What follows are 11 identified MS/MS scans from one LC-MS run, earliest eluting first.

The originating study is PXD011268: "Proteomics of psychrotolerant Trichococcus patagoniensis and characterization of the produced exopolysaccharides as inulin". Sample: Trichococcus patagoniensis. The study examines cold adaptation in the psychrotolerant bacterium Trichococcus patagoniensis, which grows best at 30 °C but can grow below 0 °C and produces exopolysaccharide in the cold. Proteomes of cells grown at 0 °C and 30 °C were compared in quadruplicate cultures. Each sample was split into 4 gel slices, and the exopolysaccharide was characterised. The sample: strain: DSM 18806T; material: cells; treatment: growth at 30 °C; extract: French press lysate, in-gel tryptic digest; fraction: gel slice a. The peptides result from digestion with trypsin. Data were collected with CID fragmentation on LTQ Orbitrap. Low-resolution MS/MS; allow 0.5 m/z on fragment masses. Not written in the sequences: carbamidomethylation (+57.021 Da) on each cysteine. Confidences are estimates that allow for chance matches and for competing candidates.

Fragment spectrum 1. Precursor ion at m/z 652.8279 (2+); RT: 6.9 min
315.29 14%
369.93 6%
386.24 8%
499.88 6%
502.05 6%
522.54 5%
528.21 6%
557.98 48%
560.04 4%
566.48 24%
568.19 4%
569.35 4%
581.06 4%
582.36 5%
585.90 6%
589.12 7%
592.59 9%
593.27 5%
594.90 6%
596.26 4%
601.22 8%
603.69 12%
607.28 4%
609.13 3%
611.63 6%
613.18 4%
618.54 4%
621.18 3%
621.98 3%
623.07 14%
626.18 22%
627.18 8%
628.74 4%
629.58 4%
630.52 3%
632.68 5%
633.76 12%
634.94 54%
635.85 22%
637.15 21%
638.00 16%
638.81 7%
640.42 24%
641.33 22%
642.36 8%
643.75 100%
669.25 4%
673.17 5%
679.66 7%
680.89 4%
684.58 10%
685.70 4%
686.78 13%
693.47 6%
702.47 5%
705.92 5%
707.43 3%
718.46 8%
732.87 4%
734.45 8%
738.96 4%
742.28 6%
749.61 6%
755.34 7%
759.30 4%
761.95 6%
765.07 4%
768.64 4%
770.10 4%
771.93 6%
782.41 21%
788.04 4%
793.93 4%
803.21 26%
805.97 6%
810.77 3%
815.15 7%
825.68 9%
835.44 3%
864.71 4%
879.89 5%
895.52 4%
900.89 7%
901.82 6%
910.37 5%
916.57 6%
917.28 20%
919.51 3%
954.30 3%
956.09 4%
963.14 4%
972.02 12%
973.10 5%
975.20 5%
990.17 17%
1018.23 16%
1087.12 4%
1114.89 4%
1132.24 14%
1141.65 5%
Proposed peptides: {"TANTNTTTNAPAK": "99%"}
Modified residues: none; Molecular formula: C52H89N17O22; Backbone bonds with an ion: 7 of 12; Residues the ladder does not order: T1-A2, T8-N9, P11-K13
Labelled peaks: b4-H2O 369.93, y4 386.24, b5 502.05, y11-H2O^2 557.98, y11^2 566.48, y6 601.22, parent-H2O^2 643.75, y8 803.21, y9 917.28, b10 990.17, y10 1018.23, y11 1132.24

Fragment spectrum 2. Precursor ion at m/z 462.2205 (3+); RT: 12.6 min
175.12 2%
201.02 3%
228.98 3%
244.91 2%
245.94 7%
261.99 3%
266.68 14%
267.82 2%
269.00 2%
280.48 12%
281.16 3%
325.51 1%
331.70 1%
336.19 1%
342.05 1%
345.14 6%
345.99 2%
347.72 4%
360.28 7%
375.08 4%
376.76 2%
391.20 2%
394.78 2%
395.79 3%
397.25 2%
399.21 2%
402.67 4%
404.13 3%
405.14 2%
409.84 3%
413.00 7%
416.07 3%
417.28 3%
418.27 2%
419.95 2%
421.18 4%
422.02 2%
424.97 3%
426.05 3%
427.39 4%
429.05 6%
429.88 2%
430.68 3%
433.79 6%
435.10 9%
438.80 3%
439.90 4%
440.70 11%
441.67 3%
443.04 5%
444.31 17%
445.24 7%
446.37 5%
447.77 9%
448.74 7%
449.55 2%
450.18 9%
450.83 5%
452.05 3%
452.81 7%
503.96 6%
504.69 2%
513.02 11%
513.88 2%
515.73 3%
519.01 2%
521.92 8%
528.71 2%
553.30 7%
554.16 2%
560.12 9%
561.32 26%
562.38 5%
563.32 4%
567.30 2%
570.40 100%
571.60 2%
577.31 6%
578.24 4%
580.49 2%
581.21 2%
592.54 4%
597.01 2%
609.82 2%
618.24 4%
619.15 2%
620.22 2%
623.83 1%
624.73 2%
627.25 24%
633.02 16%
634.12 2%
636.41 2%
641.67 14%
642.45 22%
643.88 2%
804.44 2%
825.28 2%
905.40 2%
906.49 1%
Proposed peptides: {"MNPHTPM[+15.9949]VTGQR": "99%"}
Modified residues: oxidation on M7; Molecular formula: C56H93N19O18S2; Backbone bonds with an ion: 5 of 11; Residues the ladder does not order: T5-M7, V8-R12
Labelled peaks: b2 245.94, y5^2 280.48, y8-H2O^2 or y4-NH3 444.31, b9^2 or y9-H2O^2 513.02, y9^2 521.92, y5 560.12, y10-H2O^2 561.32, y10^2 570.40, y11^2 627.25, y8 905.40, y8 13C 906.49

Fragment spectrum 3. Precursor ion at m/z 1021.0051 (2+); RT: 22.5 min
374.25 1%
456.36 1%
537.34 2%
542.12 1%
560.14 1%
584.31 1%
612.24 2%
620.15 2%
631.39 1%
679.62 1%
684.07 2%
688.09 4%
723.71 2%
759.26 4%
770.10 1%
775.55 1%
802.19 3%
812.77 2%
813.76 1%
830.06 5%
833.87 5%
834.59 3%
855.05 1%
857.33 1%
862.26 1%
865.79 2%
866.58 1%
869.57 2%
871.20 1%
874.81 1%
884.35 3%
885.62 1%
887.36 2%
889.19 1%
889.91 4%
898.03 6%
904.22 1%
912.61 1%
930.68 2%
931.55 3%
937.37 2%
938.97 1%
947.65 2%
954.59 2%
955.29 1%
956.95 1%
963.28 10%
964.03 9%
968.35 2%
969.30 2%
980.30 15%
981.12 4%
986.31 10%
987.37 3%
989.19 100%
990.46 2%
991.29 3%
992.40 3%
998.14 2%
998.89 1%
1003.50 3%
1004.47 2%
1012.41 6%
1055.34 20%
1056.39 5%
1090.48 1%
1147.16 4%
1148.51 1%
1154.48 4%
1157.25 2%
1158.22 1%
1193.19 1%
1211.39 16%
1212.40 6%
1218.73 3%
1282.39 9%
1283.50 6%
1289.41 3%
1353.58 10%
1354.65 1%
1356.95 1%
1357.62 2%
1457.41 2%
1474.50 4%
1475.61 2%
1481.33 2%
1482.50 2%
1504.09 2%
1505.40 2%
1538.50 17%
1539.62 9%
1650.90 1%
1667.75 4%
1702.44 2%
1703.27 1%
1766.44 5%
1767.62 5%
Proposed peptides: {"DMQKGQAAGVGNSIM[+15.9949]YVGAK": "99%"}
Modified residues: oxidation on M15; Molecular formula: C85H141N25O29S2; Backbone bonds with an ion: 14 of 19; Residues the ladder does not order: G5-Q6, G11-N12, S13-I14, G18-K20
Labelled peaks: y5 537.34, y6 684.07, b6 688.09, b7 759.26, a8 802.19, b8 830.06, y17^2 833.87, y8 884.35, y18^2 898.03, y19^2 963.28, b10-H2O 968.35, y9-H2O 980.30, y9-H2O 13C 981.12, b10 986.31, b10 13C 987.37, y10 1055.34, y10 13C 1056.39, y11 1154.48, b12 1157.25, b12 13C 1158.22, y12 1211.39, y12 13C 1212.40, y13 1282.39, y13 13C 1283.50, y14 1353.58, y14 13C 1354.65, y16 1538.50, y16 13C 1539.62, b16 1667.75, b17 1766.44, b17 13C 1767.62

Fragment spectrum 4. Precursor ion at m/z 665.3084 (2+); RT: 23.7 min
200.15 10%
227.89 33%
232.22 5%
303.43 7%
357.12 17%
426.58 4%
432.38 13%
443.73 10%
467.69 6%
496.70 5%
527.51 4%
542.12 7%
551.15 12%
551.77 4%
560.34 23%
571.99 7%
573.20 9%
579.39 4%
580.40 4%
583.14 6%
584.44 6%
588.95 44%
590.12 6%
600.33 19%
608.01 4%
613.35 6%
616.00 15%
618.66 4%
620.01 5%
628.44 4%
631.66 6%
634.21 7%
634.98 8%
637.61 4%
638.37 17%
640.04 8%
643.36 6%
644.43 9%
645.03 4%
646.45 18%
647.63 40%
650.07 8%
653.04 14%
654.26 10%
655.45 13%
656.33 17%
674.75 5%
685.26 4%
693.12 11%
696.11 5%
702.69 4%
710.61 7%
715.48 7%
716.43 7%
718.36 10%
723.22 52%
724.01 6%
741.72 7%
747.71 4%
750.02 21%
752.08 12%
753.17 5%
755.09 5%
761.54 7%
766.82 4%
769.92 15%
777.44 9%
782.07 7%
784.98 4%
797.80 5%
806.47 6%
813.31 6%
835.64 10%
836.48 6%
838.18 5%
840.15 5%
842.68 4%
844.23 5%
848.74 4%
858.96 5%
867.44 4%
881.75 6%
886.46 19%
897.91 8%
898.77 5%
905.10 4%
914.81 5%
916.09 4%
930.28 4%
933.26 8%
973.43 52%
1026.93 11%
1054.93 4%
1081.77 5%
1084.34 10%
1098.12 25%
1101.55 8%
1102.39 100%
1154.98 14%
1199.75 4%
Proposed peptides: {"NIESYYQEAGR": "99%"}
Modified residues: none; Molecular formula: C57H84N16O21; Backbone bonds with an ion: 7 of 10; Residues the ladder does not order: N1-I2, E8-A9, G10-R11
Labelled peaks: a2 200.15, b2 227.89, y2 232.22, b3 357.12, y4 432.38, y7^2 443.73, y5-H2O 542.12, y5 560.34, parent-H2O^2 656.33, y6 723.22, y7 886.46, y8 973.43, y9-H2O 1084.34, y9 1102.39

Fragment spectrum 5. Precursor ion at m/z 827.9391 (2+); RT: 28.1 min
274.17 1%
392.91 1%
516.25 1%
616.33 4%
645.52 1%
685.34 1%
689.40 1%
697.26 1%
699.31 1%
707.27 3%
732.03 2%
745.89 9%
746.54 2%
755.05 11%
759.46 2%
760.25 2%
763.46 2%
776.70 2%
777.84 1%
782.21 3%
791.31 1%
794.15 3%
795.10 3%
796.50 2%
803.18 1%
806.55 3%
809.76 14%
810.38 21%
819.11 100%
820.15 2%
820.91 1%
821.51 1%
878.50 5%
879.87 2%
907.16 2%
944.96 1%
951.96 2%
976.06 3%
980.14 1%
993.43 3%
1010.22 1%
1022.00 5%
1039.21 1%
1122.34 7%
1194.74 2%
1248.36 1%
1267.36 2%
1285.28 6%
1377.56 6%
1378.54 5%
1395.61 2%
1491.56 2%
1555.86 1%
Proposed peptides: {"QIKYEDFDKVELK": "99%"}
Modified residues: none; Molecular formula: C76H119N17O24; Backbone bonds with an ion: 4 of 12; Residues the ladder does not order: Q1-I2, K3-E5, F7-D8, K9-K13
Labelled peaks: b4-NH3 516.25, y5 616.33, y11^2 707.27, b12-H2O^2 745.89, b12^2 or y12-H2O^2 755.05, b6-H2O 759.46, parent-H2O^2 819.11, y7 878.50, y8 993.43, b11-H2O 1377.56

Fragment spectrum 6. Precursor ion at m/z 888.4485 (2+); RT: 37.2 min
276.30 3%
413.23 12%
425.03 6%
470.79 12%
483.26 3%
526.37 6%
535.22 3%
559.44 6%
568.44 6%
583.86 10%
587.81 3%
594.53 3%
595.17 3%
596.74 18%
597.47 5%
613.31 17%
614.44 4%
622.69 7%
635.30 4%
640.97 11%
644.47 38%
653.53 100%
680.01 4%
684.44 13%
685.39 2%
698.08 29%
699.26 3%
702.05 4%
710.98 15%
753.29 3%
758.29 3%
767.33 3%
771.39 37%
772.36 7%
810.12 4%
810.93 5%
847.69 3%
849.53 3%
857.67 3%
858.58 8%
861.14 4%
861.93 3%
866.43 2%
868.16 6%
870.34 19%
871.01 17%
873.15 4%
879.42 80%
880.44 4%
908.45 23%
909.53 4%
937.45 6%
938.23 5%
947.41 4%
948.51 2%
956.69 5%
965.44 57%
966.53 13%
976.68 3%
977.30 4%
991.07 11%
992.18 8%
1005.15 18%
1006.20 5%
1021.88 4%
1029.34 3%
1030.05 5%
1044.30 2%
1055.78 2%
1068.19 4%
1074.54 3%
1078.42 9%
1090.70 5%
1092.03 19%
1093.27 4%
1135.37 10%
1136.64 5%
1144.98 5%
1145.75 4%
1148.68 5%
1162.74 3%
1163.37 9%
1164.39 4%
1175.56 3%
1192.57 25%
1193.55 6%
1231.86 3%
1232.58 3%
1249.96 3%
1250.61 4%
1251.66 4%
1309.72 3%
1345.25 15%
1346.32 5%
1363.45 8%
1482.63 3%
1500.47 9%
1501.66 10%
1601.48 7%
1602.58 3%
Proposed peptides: {"[-17.0265]-QMLDLGGLGHSASLHTR": "99%"}
Modified residues: cyclisation to pyroglutamate on the N-terminus; Molecular formula: C75H122N24O24S; Backbone bonds with an ion: 13 of 16; Residues the ladder does not order: Q1-L3, T16-R17
Labelled peaks: y3 413.23, b4 470.79, y4 526.37, b5 583.86, y5-H2O 595.17, y12^2 596.74, y5 613.31, y5 13C 614.44, b6 640.97, y13-H2O^2 644.47, y13^2 653.53, y6 684.44, y6 13C 685.39, b7 698.08, b7 13C 699.26, y14^2 710.98, y7-H2O 753.29, y7 771.39, y7 13C 772.36, b9 868.16, parent-H2O^2 879.42, y8 908.45, y8 13C 909.53, y9-H2O 947.41, y9-H2O 13C 948.51, y9 965.44, y9 13C 966.53, b10 1005.15, b10 13C 1006.20, y10 1078.42, y11 1135.37, b12 1163.37, b12 13C 1164.39, y12-NH3 1175.56, y12 1192.57, y12 13C 1193.55, b13-H2O 1232.58, b13 1250.61, b14 1363.45, b15-H2O 1482.63, b15 1500.47, b15 13C 1501.66

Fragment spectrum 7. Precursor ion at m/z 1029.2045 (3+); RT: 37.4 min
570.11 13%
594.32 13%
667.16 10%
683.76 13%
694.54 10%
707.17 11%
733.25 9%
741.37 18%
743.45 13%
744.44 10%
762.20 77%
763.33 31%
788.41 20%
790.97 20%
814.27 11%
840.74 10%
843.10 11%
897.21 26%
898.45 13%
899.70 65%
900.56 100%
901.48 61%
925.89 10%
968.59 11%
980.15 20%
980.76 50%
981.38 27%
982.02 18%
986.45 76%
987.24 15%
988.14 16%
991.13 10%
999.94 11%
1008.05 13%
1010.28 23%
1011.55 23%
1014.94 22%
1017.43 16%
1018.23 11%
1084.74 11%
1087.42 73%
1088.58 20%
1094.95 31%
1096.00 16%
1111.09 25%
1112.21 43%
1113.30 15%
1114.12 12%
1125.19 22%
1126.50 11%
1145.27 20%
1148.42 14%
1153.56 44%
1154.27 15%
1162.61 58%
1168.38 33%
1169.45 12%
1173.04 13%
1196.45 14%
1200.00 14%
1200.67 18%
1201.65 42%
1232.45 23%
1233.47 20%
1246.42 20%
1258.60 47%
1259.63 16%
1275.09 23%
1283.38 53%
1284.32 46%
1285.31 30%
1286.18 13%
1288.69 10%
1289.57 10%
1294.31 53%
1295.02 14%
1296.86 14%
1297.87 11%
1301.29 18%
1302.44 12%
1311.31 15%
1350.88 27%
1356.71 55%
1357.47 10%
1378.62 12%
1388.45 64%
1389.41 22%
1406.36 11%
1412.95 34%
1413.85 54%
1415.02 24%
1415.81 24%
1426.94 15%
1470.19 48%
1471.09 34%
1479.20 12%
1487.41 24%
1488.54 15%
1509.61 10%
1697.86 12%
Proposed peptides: {"KQEIANGGVLDADTSVVSTLTSHPAGYINK": "99%"}
Modified residues: none; Molecular formula: C133H217N37O47; Backbone bonds with an ion: 18 of 29; Residues the ladder does not order: Q2-E3, G8-V9, L10-A12, D13-V17, S18-T19, S22-H23, P24-A25
Labelled peaks: b5 570.11, y5 594.32, b7 741.37, y7 762.20, y7 13C 763.33, y19^2 or b29^3 980.76, y9 986.45, b20^2 999.94, y10 1087.42, y10 13C 1088.58, y21^2 1094.95, b23-H2O^2 1153.56, b23^2 1162.61, y23^2 1173.04, b12 1196.45, y11 1200.67, y24^2 1201.65, y25^2 1258.60, b26^2 1275.09, y26^2 1294.31, y27^2 1350.88, b27^2 1356.71, y13 1388.45, y13 13C 1389.41, b28^2 1412.95, b29^2 1470.19, y29^2 1479.20, b17 1697.86

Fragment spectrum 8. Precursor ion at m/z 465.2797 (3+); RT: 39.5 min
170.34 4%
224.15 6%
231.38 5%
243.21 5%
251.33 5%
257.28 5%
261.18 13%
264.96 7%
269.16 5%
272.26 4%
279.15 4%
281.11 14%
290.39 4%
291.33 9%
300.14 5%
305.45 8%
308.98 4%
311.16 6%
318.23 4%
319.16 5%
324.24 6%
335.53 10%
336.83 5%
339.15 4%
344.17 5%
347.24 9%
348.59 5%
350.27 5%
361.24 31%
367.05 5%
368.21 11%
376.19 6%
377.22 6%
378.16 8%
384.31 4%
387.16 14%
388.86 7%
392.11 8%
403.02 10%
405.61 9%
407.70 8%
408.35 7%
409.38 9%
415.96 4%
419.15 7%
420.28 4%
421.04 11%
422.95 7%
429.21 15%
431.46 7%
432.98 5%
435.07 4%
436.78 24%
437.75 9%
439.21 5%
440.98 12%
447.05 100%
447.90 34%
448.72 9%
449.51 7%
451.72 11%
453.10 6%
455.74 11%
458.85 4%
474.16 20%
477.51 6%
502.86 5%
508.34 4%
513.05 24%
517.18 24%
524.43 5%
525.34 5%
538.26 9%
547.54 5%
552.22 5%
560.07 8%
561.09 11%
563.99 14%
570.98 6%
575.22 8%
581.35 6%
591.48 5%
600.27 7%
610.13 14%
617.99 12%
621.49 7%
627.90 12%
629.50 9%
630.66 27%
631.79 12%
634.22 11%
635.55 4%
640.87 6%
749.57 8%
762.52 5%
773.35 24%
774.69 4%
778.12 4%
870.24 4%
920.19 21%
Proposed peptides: {"TGKLLPYFISVR": "99%"}
Modified residues: none; Molecular formula: C67H108N16O16; Backbone bonds with an ion: 6 of 11; Residues the ladder does not order: T1-L5, V11-R12
Labelled peaks: b6^2 305.45, y3 361.24, b7-H2O^2 378.16, b7^2 387.16, y7^2 440.98, b8-H2O^2 451.72, y4 474.16, b5 513.05, b9^2 517.18, b10^2 561.09, b6 or b11^2 610.13, b7 773.35, b8 920.19

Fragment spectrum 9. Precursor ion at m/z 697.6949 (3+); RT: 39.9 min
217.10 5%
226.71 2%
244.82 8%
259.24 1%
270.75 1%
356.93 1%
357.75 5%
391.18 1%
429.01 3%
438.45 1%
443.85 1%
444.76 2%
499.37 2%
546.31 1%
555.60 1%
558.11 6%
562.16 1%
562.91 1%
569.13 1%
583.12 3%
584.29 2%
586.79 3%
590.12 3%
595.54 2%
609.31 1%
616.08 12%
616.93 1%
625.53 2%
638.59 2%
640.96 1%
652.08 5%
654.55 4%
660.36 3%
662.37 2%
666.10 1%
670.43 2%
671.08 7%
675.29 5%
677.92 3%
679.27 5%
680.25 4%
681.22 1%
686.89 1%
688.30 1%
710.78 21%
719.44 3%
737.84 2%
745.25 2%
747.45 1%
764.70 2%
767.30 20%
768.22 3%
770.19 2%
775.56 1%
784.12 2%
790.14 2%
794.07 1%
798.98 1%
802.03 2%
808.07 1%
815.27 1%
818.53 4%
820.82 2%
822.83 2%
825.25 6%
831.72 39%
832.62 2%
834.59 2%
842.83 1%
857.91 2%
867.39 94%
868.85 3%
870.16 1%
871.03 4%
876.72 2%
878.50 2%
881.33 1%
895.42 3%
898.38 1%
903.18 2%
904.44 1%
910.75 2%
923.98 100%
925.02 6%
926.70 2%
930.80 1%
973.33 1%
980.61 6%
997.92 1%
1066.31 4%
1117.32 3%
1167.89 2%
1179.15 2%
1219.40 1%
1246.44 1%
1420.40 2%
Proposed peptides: {"MLIAELPGVGAEYPMSREK": "99%"}
Modified residues: none; Molecular formula: C92H151N23O28S2; Backbone bonds with an ion: 8 of 18; Residues the ladder does not order: V9-K19
Labelled peaks: b2 244.82, b4 429.01, b5 558.11, y17^3 616.08, y12^2 662.37, b6 671.08, y13^2 710.78, y14^2 767.30, b8 825.25, y15^2 831.72, y16^2 867.39, y17^2 923.98, y18^2 980.61

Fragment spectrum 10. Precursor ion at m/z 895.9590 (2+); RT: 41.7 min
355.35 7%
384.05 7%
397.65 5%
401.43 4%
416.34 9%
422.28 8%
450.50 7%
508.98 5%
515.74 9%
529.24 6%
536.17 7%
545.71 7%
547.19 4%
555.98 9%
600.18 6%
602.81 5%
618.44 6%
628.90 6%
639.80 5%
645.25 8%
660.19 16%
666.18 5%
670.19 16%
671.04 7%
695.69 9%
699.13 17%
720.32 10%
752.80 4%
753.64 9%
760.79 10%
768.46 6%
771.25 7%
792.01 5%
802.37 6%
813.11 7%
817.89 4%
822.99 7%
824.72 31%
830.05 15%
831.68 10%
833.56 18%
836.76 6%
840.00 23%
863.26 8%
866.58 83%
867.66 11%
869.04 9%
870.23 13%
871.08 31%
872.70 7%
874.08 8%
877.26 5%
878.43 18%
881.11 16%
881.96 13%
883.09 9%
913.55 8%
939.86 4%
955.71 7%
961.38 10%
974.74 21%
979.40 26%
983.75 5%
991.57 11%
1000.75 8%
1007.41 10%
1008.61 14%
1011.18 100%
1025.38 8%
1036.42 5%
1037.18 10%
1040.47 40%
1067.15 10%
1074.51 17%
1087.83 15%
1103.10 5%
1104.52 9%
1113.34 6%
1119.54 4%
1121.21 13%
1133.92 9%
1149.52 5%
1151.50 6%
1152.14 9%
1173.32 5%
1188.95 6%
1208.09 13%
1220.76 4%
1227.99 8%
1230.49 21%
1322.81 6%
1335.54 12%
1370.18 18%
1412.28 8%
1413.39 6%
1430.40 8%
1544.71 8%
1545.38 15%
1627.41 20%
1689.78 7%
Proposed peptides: {"DAMENGVLAGYPLVDVK": "99%"}
Modified residues: none; Molecular formula: C79H127N19O26S; Backbone bonds with an ion: 6 of 16; Residues the ladder does not order: D1-N5, G6-V7, A9-Y11, P12-V14, V16-K17
Labelled peaks: b6-H2O 600.18, y6 670.19, y6 13C 671.04, b7-H2O 699.13, b8-NH3 813.11, b8 830.05, y9 961.38, y10 1074.51, b11 1121.21, y12 1230.49, b14 1430.40, b15 1545.38

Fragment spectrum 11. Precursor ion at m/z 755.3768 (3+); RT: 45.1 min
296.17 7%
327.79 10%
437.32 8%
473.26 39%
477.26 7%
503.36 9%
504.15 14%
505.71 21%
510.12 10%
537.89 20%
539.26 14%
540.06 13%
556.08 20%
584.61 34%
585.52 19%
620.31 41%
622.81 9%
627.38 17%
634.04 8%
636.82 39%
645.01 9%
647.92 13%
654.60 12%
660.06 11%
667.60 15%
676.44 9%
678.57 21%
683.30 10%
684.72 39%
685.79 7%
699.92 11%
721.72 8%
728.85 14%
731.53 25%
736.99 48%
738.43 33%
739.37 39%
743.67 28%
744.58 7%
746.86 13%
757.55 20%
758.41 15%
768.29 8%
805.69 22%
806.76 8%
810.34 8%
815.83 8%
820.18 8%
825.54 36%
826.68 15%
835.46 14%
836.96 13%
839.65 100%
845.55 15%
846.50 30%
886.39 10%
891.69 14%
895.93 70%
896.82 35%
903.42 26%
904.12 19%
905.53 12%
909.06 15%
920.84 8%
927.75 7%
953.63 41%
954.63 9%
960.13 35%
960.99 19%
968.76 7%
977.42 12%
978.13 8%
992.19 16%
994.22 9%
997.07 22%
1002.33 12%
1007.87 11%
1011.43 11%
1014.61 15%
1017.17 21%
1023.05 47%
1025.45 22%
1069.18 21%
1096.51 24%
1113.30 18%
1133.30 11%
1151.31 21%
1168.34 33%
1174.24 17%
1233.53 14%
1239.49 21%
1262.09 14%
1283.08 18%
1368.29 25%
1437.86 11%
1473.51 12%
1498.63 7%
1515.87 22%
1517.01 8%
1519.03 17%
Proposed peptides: {"VIQDQIEDQVAEFYLDNPK": "90%"}
Modified residues: none; Molecular formula: C101H154N24O35; Backbone bonds with an ion: 6 of 18; Residues the ladder does not order: V1-V10, D16-K19
Labelled peaks: y4 473.26, b10^2 584.61, b11^2 620.31, b12^2 684.72, b14^2 839.65, y16-H2O^2 or b16^2 953.63, y8 1025.45, y9 1096.51, b10 1168.34, b11 1239.49, b13-NH3 1498.63, b13 1515.87, b13 13C 1517.01